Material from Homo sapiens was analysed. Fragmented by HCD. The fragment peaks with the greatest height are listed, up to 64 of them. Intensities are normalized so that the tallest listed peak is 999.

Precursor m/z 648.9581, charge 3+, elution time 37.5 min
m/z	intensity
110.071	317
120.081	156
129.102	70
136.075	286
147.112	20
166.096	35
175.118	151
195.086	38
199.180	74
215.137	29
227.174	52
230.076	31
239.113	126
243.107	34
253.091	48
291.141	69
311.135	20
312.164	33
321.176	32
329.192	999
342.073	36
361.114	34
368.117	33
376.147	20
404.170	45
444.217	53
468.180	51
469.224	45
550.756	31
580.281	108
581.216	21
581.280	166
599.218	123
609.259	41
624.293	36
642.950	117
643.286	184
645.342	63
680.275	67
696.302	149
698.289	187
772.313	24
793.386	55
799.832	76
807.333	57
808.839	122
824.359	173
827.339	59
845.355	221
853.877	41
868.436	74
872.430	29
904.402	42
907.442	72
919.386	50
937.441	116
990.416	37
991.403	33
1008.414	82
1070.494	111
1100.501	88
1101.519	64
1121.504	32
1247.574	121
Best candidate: HTDNMVFYLQDHDPGR (confidence 99%)
PTMs: none
Molecular formula: C84H121N25O27S
Calculated monoisotopic mass: 1943.8584 Da
Precursor mass error: -3.1 ppm
Matched intensity: 80%
Cleavages seen: 13 of 15
From protein: N-acetyllactosaminide beta-1,3-N-acetylglucosaminyltransferase 3 (B3GNT3, Q9Y2A9)
Order not fixed by the main ion series: D3-N4, P14-G15
Labelled peaks:
mz,ion
110.071,immonium H
120.081,immonium F
136.075,immonium Y
175.118,y1
230.076,internal DN
239.113,b2
253.091,internal DH
291.141,y5++
311.135,internal FY
312.164,y3-NH3
329.192,y3
361.114,internal DNM
368.117,internal DHD
404.170,y7-NH3++
444.217,y4
468.180,b4
469.224,y8++
550.756,y9++
581.280,y5
599.218,b5
624.293,y10++
642.950,parent-H2O+++
643.286,parent-NH3+++
680.275,b6-H2O
696.302,y6
698.289,b6
799.832,b13-H2O++
807.333,y7-NH3
808.839,b13++
824.359,y7
827.339,b7-H2O
845.355,b7
853.877,y14++
904.402,y15++
937.441,y8
990.416,b8-H2O
1008.414,b8
1100.501,y9
1121.504,b9
1247.574,y10